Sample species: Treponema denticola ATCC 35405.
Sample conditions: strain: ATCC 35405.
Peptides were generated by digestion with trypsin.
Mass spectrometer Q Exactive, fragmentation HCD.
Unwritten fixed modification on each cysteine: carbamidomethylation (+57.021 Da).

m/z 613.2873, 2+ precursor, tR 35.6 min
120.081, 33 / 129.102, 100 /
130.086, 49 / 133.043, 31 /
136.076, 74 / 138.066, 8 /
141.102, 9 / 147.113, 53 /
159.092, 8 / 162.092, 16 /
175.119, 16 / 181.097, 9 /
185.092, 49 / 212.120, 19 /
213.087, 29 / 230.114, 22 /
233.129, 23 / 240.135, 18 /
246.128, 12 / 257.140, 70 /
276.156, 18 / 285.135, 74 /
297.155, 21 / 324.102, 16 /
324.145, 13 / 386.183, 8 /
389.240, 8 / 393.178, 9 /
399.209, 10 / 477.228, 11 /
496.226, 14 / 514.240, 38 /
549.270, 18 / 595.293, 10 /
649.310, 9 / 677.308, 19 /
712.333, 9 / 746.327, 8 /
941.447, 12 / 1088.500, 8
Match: HFTQYCIEK - 99%
Calculated monoisotopic mass: 1224.5597 Da | Precursor error: +0.2 ppm | Protein match: Glycosyl transferase, group 1 family protein (TDE_1431, Q73MS6) | Species: Treponema denticola | Observed mass: 1224.560 Da
Ions assigned: 129.102 -> y1-H2O, 285.135 -> b2, 136.076 -> immonium Y, 257.140 -> a2, 147.113 -> y1, 130.086 -> y1-NH3, 514.240 -> b4, 120.081 -> immonium F, 133.043 -> immonium C(cam), 230.114 -> internal TQ, 677.308 -> b5, 276.156 -> y2, 549.270 -> y4, 324.102 -> internal YC, 496.226 -> b4-H2O, 941.447 -> y7, 649.310 -> a5, 712.333 -> y5, 393.178 -> internal TQY, 386.183 -> b3, 389.240 -> y3, 1088.500 -> y8